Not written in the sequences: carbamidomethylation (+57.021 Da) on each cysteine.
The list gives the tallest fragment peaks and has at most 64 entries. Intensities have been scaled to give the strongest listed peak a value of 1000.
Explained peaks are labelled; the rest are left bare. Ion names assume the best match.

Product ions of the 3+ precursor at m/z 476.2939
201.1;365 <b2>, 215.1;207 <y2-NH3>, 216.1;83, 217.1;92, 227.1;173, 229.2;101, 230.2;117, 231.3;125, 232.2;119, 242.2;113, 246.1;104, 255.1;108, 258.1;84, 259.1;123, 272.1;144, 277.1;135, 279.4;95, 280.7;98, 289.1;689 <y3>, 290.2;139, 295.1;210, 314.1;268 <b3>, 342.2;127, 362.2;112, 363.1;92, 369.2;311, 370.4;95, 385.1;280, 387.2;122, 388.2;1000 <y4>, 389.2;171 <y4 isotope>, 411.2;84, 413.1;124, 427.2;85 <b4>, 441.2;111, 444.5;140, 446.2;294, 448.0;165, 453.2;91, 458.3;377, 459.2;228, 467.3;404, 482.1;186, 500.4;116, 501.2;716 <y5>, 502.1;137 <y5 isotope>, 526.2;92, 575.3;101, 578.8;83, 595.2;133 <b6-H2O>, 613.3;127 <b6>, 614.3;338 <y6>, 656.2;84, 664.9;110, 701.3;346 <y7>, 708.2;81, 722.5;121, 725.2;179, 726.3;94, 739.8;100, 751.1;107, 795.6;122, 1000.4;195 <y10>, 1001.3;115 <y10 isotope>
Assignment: SIIIDAISLLVGGR (confidence 99%)
Chemical formula: C64H115N17O19
Calculated mass: 1425.8555 Da
Bonds covered: 9 of 13
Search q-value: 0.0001
Source protein: DNA repair protein RecN (recN, P17894)
Residues: 36-49
Measured neutral mass: 1425.860 Da

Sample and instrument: The sample comes from Bacillus subtilis subsp. subtilis NCIB 3610 = ATCC 6051 = DSM 10. The sample: strain: NCIB 3610; material: pellicle biofilm cells; time: 32 h. Protease for the digest: trypsin. Method used for fragmentation: HCD. Fragment masses are of low resolution, good to about 0.5 m/z.